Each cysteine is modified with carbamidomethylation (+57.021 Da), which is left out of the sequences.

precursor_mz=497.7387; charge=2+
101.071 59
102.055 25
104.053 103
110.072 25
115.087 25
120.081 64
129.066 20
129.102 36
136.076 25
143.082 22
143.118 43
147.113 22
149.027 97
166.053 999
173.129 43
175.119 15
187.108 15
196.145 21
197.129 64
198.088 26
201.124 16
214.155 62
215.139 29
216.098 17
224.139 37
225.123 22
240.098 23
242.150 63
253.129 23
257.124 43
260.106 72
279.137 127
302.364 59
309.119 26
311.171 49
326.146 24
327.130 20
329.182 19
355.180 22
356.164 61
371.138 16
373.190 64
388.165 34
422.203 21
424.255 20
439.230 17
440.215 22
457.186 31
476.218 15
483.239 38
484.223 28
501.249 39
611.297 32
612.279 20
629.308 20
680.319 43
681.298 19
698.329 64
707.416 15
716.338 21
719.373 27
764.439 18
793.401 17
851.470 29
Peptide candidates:
- QLMQQSIM[Oxidation]	very strong
PTMs: oxidation on M8
Calculated mass: 993.4623 Da
Precursor mass error: +0.5 ppm
Bonds covered: 6 of 7
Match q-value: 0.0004
Measured neutral mass: 993.463 Da
Termini: one end was not made by the enzyme
Order not fixed by the main ion series: Q1-L2
Interpreted peaks:
* 101.071 = a1
* 102.055 = y1-CH4SO
* 104.053 = immonium M
* 166.053 = y1
* 173.129 = internal SI-CO
* 198.088 = internal QS-H2O
* 201.124 = internal SI
* 214.155 = a2
* 215.139 = y2-CH4SO
* 216.098 = internal QS
* 224.139 = b2-H2O
* 225.123 = b2-NH3
* 242.150 = b2
* 257.124 = internal QQ
* 260.106 = internal MQ
* 279.137 = y2
* 311.171 = internal QSI-H2O
* 329.182 = internal QSI
* 355.180 = b3-H2O
* 356.164 = b3-NH3
* 373.190 = b3
* 388.165 = internal MQQ
* 476.218 = y4-H2O
* 483.239 = b4-H2O
* 484.223 = b4-NH3
* 501.249 = b4
* 611.297 = b5-H2O
* 612.279 = b5-NH3
* 629.308 = b5
* 698.329 = b6-H2O
* 716.338 = b6

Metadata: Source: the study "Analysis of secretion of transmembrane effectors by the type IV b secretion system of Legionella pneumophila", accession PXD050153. Species sampled: Legionella pneumophila. Peptides were generated by digestion with trypsin. Acquired on Q Exactive with HCD.